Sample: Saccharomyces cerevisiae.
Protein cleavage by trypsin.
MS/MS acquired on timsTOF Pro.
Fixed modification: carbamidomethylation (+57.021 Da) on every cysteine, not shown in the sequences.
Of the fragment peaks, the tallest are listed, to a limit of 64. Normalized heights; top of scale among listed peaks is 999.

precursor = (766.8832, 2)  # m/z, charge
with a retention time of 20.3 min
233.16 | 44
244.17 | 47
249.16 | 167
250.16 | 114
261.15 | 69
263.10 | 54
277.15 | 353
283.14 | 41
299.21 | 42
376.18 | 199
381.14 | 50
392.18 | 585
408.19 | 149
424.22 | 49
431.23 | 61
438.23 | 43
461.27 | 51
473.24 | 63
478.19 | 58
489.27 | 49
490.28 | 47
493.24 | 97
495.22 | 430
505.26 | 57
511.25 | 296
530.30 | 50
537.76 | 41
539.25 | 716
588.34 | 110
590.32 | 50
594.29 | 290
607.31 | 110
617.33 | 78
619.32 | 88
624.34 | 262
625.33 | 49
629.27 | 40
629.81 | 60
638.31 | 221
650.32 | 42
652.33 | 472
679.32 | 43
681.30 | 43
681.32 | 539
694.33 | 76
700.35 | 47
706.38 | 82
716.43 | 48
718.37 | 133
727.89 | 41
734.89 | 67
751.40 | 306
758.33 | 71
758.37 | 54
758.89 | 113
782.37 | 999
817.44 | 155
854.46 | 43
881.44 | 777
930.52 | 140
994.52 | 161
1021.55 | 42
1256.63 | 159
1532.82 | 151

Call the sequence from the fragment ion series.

Precursor: m/z 766.8832; charge: 2+; neutral mass: 1531.752 Da.

We read the y series from the C-terminus, starting from water plus a proton (19.018):
y(n) 408.19: +389.17 = residues not identified by this step
y(n) 495.22: +87.03 = S
y(n) 594.29: +99.07 = V
y(n) 681.32: +87.03 = S
y(n) 782.37: +101.05 = T
y(n) 881.44: +99.07 = V
y(n) 994.52: +113.08 = L/I
y(n) 1256.63: +262.11 = a mass that would fit D + F
Remainder from the last y ion to MH+: 276.13 = a mass that would fit E + F, or L/I + Y

b ladder as read from the N-terminus, with a proton (1.007) as the base:
b2 277.15: +276.14 = a mass that would fit L/I + Y
b3 392.18: +115.03 = D
b4 539.25: +147.07 = F
b5 652.33: +113.08 = L/I
b6 751.40: +99.07 = V

Reading, N- to C-terminus: [276.14 Da]DFLVTSVS[389.17 Da] (unresolved stretches are given as masses). L = Leu or Ile.

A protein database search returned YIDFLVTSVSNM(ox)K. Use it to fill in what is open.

276.14: YI, 276.147 by calculation
389.17: NM(ox)K, 389.173 by calculation
Peptide mass: 1531.759 Da (calculated).

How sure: 0.99
Annotated peaks: 249.16 is a2 | 277.15 is b2 | 376.18 is int(IDF) | 392.18 is b3 | 408.19 is y3 | 431.23 is y4-CH4SO | 461.27 is int(FLVT) | 478.19 is y4-NH3 | 489.27 is int(IDFL) | 495.22 is y4 | 511.25 is a4 | 539.25 is b4 | 594.29 is y5 | 624.34 is a5 | 652.33 is b5 | 681.32 is y6 | 718.37 is y7-CH4SO | 734.89 is precursor-CH4SO++ | 751.40 is b6 | 758.37 is precursor-NH3++ | 782.37 is y7 | 817.44 is y8-CH4SO | 881.44 is y8 | 930.52 is y9-CH4SO | 994.52 is y9 | 1256.63 is y11